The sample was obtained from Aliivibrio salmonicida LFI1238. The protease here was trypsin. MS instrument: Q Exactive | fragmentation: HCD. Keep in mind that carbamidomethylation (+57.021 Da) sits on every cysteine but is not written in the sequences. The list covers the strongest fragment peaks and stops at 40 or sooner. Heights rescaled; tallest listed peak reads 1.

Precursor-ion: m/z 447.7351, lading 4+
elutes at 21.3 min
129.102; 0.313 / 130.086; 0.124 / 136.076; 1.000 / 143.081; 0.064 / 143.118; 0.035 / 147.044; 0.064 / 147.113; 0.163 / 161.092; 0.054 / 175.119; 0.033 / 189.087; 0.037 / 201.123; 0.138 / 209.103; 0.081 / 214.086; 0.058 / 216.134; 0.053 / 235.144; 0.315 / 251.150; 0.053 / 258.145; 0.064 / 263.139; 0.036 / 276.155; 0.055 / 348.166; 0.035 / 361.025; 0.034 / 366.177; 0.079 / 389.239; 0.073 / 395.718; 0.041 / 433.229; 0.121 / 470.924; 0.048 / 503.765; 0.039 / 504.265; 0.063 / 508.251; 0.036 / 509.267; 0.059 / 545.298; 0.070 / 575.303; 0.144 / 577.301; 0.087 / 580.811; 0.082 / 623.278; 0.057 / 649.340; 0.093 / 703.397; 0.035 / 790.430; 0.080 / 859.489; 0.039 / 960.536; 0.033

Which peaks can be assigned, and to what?
* 147.113 = y1 +K
* 276.155 = y2 +E
* 389.239 = y3 +L
* 504.265 = y4 +D
* 575.303 = y5 +A
* 703.397 = y6 +K
* 790.430 = y7 +S
* 395.718 = y7^2
* 960.536 = y9 +GI
* 580.811 = y11^2 +AE
* 649.340 = y12^2 +H
* 433.229 = y12^3
* 470.924 = y13^3 +I
* 509.267 = y14^3 +D
* 263.139 = b2 +YV
* 129.102 = y1-18
* 130.086 = y1-17
* 258.145 = y2-18
* 235.144 = a2
* 201.123 = IS internal
* 209.103 = HA internal
* 216.134 = SK internal
* 251.150 = IH internal
* 366.177 = DIH internal
* 136.076 = imm. Y

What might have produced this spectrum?
YVDIHAEGISKADLEK [99%]

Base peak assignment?
The signal at m/z 136.076 is annotated imm. Y: the immonium ion of tyrosine.

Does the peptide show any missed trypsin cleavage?
Yes; the enzyme missed 1, after K11.